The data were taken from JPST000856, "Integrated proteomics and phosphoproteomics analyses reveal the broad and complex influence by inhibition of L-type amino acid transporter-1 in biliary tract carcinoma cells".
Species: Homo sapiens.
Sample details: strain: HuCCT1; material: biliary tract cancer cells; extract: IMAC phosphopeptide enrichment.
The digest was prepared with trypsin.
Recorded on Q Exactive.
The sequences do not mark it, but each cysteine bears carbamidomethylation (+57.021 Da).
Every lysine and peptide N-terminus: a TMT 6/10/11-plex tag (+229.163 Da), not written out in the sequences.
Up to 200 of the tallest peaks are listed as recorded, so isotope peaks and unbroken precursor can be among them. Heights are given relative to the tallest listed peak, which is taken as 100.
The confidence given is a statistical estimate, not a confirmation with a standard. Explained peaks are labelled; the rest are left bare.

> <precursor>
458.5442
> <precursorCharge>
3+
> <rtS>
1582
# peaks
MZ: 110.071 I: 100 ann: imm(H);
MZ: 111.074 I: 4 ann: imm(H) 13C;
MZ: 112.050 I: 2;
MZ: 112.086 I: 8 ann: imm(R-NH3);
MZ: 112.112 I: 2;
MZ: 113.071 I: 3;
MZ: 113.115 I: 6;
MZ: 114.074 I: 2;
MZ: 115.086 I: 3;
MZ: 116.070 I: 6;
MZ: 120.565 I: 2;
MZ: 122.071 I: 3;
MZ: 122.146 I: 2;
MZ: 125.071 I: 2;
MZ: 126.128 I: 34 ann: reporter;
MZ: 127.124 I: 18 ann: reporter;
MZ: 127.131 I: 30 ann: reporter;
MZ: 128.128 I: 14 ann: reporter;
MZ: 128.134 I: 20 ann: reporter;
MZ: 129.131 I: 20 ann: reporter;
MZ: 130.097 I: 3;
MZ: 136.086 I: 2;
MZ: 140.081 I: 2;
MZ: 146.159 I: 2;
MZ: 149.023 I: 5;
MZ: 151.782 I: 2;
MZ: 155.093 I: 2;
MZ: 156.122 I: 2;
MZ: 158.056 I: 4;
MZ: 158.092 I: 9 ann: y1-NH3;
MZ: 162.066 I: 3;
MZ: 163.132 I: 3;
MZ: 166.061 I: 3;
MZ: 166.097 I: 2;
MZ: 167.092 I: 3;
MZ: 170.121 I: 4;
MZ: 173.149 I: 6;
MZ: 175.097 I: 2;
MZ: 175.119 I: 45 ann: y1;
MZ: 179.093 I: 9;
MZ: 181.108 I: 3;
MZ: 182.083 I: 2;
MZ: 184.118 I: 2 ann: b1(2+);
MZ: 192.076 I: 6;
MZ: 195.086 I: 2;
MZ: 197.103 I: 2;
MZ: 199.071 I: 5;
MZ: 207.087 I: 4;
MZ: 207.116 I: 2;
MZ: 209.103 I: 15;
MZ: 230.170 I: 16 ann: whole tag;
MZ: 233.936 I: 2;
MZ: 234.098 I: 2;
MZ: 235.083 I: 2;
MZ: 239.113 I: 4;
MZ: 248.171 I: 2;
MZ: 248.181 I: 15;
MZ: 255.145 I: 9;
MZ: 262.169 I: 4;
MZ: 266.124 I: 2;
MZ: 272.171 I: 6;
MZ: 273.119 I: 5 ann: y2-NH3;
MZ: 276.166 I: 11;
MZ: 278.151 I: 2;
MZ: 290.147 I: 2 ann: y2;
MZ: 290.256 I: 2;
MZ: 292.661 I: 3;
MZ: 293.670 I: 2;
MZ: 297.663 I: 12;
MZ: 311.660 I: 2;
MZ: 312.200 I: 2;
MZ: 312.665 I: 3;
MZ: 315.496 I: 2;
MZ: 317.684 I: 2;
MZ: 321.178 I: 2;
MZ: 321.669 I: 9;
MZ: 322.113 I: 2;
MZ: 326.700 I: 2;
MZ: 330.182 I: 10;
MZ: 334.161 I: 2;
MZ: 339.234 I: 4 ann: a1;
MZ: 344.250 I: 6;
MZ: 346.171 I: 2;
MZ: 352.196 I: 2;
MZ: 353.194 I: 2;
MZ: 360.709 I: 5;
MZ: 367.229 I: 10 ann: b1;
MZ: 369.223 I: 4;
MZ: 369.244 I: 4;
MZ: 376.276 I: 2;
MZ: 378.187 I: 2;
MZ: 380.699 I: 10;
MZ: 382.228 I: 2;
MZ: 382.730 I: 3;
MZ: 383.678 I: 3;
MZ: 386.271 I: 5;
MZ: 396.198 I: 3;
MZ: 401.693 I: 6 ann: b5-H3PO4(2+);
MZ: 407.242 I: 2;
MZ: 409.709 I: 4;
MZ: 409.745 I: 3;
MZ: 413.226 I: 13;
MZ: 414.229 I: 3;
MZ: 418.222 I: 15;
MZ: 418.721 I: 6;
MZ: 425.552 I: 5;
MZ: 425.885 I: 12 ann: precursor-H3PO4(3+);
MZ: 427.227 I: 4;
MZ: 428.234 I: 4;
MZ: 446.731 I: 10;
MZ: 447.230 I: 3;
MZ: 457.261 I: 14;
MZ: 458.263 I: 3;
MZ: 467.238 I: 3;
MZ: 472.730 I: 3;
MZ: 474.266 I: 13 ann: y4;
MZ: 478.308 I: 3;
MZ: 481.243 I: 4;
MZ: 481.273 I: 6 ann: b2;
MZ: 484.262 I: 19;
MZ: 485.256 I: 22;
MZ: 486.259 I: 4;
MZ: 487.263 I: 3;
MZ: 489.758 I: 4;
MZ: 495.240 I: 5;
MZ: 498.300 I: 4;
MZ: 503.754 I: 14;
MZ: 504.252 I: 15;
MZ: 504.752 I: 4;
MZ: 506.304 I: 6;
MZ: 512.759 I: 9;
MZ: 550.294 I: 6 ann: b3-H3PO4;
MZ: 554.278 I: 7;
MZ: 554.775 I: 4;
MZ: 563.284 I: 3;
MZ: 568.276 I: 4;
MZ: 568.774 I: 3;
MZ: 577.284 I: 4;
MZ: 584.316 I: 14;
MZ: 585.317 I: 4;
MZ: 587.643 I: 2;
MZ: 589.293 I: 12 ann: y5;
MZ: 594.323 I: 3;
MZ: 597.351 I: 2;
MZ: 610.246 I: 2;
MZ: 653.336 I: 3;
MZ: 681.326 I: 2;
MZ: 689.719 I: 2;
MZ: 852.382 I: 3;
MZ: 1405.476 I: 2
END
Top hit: HNS[Phospho]HDALDR
Assignment confidence: very high
Also possible: none close
Chemical formula: C50[13C]4H86N18[15N]O21P | Calculated mass: 1372.6088 Da | Precursor mass error: +1.4 ppm | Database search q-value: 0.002 | Source protein: Sciellin (SCEL, O95171) | Protein's organism: Homo sapiens | Observed mass: 1372.611 Da | Order not shown by the fragments: S3-H4, A6-L7